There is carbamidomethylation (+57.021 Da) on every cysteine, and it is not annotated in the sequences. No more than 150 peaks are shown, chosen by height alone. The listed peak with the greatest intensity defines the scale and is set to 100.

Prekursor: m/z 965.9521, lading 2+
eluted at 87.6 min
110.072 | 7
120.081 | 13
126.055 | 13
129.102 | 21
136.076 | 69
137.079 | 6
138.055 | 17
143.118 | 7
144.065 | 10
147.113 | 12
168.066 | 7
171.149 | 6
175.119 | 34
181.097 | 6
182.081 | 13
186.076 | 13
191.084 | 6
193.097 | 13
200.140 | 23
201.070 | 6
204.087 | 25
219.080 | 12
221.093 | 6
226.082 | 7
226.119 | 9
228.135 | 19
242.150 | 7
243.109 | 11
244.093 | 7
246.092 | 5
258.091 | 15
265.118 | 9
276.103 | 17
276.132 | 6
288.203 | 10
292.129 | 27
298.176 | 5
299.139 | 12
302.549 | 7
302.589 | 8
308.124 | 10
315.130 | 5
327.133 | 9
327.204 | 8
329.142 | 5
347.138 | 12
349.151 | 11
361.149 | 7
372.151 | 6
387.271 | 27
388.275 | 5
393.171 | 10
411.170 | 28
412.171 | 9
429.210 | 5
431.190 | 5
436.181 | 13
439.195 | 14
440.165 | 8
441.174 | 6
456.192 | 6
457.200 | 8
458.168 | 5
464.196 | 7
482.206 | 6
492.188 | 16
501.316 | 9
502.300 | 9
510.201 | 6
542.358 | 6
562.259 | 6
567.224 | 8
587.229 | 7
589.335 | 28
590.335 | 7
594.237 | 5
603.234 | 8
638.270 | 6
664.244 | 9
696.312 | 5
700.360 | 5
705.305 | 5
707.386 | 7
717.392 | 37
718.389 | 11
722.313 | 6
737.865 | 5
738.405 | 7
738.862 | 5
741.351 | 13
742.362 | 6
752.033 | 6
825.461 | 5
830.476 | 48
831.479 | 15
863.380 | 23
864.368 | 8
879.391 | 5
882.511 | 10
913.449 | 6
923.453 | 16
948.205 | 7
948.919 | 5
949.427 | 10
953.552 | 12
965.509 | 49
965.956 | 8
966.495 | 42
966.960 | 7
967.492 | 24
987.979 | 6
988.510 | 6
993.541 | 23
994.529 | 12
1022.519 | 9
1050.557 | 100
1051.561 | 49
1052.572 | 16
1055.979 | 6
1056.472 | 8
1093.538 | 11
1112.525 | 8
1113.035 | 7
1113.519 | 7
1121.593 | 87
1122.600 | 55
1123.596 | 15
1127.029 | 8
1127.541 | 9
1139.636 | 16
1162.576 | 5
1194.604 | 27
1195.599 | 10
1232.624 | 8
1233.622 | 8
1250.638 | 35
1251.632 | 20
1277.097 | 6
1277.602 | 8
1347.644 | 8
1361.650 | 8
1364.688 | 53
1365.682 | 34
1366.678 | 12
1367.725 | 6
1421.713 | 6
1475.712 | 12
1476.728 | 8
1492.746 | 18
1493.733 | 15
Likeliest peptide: MSGYQNEAGYLQSDVIR (firm, 99%)
Mods: none
Error: +0.3 ppm
Backbone bonds with an ion: 15 of 16
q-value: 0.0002
Neutral mass: 1929.890 Da
Interpreted peaks: imm(Y) at 136.076; imm(Y) isotope at 137.079; y1+ at 175.119; a2+ at 191.084; internal GY-CO at 193.097; b2-H2O+ at 201.070; b2+ at 219.080; internal GY at 221.093; internal NE-H2O at 226.082; internal LQ at 242.150; internal QN at 243.109; internal NE at 244.093; b3-H2O+ at 258.091; b3+ at 276.103; y2+ at 288.203; internal YQ at 292.129; internal SGY at 308.124; internal NEA at 315.130; internal GYQ at 349.151; internal QNE at 372.151; y3+ at 387.271; y3+ isotope at 388.275; internal SGYQ at 436.181; y4+ at 502.300; b5+ at 567.224; y5+ at 589.335; y5+ isotope at 590.335; b6-NH3+ at 664.244; y6-NH3+ at 700.360; y6+ at 717.392; y6+ isotope at 718.389; y13-H2O++ at 737.865; y7+ at 830.476; y7+ isotope at 831.479; parent++ at 965.956; y8+ at 993.541; y9+ at 1050.557; y9+ isotope at 1051.561; y9+ 2nd isotope at 1052.572; y10+ at 1121.593; y10+ isotope at 1122.600; y10+ 2nd isotope at 1123.596; y11-H2O+ at 1232.624; y11-H2O+ isotope at 1233.622; y11+ at 1250.638; y11+ isotope at 1251.632; y12-NH3+ at 1347.644; y12+ at 1364.688; y12+ isotope at 1365.682; y12+ 2nd isotope at 1366.678; y13-NH3+ at 1475.712; y13-NH3+ isotope at 1476.728; y13+ at 1492.746

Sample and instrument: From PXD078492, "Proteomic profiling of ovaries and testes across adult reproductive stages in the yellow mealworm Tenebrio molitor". Sample from Tenebrio molitor. Recorded for this sample: material: ovary; time: 1 days post-eclosion. Protein digestion was performed with trypsin. Acquisition: HCD on Q Exactive HF.